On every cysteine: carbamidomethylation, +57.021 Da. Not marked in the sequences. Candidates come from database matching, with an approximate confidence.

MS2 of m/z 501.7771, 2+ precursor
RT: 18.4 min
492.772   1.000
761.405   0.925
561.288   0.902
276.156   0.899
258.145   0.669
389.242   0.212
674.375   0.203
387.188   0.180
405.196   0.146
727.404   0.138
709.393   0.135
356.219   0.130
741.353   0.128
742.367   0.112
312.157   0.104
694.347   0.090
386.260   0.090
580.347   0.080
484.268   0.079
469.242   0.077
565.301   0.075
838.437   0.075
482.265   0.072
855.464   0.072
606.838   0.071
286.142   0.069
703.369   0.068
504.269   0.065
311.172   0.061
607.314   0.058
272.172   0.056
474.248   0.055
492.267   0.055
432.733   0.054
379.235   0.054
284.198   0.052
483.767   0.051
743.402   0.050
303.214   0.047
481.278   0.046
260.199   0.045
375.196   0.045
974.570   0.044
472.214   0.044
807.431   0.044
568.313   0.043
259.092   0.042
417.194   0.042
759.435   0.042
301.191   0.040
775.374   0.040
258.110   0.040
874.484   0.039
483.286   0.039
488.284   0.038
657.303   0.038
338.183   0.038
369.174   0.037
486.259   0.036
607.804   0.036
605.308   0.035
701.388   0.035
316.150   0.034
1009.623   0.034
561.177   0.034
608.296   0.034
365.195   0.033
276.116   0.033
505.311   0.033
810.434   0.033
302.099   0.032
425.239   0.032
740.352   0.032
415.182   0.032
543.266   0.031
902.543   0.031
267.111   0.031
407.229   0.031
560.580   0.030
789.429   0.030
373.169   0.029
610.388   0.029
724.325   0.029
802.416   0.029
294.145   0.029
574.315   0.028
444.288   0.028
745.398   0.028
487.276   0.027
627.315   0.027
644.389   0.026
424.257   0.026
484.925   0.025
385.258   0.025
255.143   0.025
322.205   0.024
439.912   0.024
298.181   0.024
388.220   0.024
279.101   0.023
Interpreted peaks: 276.156 y2+ +EK, 405.196 y3+ +E, 504.269 y4+ +V, 561.288 y5+ +G, 674.375 y6+ +L, 761.405 y7+ +S, 874.484 y8+ +I, 727.404 b7+, 258.145 y2-H2O+, 387.188 y3-H2O+, 486.259 y4-H2O+, 743.402 y7-H2O+, 311.172 b3-H2O+, 312.157 b3-NH3+, 424.257 b4-H2O+, 425.239 b4-NH3+, 481.278 b5-H2O+, 482.265 b5-NH3+, 580.347 b6-H2O+, 709.393 b7-H2O+, 838.437 b8-H2O+, 301.191 a3+, 492.772 prec-H2O++, 259.092 internal EE, 286.142 internal GVE, 415.182 internal GVEE
What it could be:
1. QISLGVEEK 99%
Modified residues: none | Precursor error: +0.3 ppm | Intensity explained: 64% | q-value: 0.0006 | Source protein: Biopolymer transport protein, ExbD/TolR family (MXAN_1447, Q1DCB9) | Residues: 129-137 | Taxon: Myxococcus xanthus | Measured neutral mass: 1001.540 Da | Order not fixed by the main ion series: E8-K9

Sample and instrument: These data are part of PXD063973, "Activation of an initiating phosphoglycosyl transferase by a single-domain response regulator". Sampled organism(s): Myxococcus xanthus DK 1622. Sample details: strain: DK1622 background; material: cells. The digestion used trypsin. Precursors were fragmented using HCD; instrument: Orbitrap Exploris 480.